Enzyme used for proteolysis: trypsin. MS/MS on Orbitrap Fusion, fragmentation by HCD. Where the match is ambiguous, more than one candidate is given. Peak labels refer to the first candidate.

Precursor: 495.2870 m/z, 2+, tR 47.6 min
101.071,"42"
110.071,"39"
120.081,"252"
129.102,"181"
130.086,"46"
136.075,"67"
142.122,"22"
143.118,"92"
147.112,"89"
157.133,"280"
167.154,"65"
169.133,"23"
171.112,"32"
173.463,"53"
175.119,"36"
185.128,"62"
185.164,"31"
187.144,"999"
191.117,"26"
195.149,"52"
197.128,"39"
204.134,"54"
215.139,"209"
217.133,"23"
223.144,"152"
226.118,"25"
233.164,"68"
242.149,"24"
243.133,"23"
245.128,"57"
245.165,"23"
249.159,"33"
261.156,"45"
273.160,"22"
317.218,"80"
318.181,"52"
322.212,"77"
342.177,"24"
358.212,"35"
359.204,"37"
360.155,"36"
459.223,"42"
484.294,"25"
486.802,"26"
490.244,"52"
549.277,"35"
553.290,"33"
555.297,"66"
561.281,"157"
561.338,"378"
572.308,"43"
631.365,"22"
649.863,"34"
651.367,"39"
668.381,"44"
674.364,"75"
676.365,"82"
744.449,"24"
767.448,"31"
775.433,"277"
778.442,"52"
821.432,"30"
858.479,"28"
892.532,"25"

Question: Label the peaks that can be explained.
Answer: 147.11: y1 +K, 204.13: y2 +G, 317.22: y3 +I, 561.34: y5 +PF, 676.37: y6 +D, 775.43: y7 +V, 215.14: b2 +TI, 129.10: y1-H2O, 130.09: y1-NH3, 197.13: b2-H2O, 187.14: a2, 143.12: IG-CO internal, 171.11: IG internal, 217.13: PF-CO internal, 245.13: PF internal, 318.18: FIG internal, 358.21: PFI internal, 360.16: DPF internal, 459.22: VDPF internal, 120.08: imm(F)

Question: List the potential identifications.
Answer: TIVDPFIGK
Posterior probability: 99%